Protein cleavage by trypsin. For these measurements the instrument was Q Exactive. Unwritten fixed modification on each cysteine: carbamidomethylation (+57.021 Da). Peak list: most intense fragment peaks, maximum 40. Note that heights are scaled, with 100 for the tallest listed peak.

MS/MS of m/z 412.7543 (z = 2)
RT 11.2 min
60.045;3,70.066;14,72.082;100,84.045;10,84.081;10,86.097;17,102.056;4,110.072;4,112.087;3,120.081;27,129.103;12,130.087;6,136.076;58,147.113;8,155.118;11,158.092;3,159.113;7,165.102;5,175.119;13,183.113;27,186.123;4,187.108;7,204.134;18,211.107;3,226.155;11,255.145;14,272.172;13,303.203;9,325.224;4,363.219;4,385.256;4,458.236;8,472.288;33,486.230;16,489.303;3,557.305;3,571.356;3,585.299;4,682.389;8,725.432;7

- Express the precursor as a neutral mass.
  823.494 Da. Working: subtract the proton mass 1.00728 from the m/z, then multiply by 2.

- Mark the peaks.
  70.07 imm(P); 72.08 imm(V); 84.05 imm(E-H2O); 84.08 imm(K-NH3); 102.06 imm(E); 112.09 imm(R-NH3); 158.09 y1-NH3; 175.12 y1; 226.16 b2; 255.15 y2-NH3; 272.17 y2; 325.22 b3

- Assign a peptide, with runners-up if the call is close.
    KPVEVPR, probability 90%
Likely interfering peptide: AREEVYSVVGK, charge 3, m/z 412.89; its peaks: 147.11 y1; 204.13 y2; 303.20 y3; 486.23 b4; 489.30 y5; 585.30 b5